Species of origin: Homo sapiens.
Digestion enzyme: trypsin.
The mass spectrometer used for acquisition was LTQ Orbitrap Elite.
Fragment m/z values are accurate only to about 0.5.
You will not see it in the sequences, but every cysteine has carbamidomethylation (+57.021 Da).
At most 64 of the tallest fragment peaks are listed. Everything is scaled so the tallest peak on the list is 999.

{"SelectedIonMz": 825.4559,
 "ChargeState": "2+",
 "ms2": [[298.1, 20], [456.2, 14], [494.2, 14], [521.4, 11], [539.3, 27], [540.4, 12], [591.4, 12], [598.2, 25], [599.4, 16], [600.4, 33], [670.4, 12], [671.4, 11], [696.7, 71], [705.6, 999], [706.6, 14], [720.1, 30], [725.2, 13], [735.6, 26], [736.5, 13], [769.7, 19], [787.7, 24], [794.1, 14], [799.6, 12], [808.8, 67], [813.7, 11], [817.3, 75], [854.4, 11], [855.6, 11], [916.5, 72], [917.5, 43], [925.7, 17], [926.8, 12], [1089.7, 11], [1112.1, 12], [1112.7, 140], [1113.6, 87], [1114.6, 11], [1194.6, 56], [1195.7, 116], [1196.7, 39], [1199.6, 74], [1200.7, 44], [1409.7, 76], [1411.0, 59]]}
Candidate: VINEPTAAALAYGLDK(+4.03) [more likely than not]
Observed mass: 1648.897 Da
Fragment ions: 598.2 is y12^2; 670.4 is y6; 1194.6 is y12